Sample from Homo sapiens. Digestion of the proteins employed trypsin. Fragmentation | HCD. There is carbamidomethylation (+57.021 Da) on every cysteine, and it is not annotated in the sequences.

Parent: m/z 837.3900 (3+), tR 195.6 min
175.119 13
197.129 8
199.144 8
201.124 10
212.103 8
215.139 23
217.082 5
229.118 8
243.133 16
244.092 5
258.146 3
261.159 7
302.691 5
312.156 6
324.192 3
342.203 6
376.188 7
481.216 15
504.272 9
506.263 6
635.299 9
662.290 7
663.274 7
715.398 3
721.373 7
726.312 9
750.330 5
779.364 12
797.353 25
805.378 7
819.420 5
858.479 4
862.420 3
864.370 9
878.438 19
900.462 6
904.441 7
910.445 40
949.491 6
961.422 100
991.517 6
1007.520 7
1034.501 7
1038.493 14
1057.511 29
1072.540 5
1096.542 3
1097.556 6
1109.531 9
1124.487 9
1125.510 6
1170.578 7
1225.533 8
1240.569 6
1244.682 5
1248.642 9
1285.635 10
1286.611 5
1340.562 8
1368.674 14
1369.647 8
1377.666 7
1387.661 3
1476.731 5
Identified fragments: 175.119 [y1] | 506.263 [y4] | 635.299 [y5] | 750.330 [y6] | 864.370 [y7] | 961.422 [y8] | 481.216 [y8^2+] | 1124.487 [y9] | 1225.533 [y10] | 1340.562 [y11] | 726.312 [b6] | 797.353 [b7] | 910.445 [b8] | 1057.511 [b9] | 1285.635 [b11] | 1368.674 [b12-18] | 1369.647 [b12-17] | 244.092 [a2] | 201.124 [internal LD-28] | 212.103 [internal PN] | 217.082 [internal DT] | 229.118 [internal LD] | 261.159 [internal IF] | 376.188 [internal FLD]
Top candidate: (ac)-DNFHGLAIFLDTYPNDETTER, high
Modified residues: acetylation on the N-terminus
Formula: C111H160N28O39
Calculated monoisotopic mass: 2509.1397 Da
Precursor mass error: +3.4 ppm
Matched intensity: 56%
From protein: Vesicular integral-membrane protein VIP36 (LMAN2, Q12907)
Protein positions: 152-172
Taxon: Homo sapiens
Measured neutral mass: 2509.148 Da
Residues whose order the peaks leave open: D1-L6, T18-E20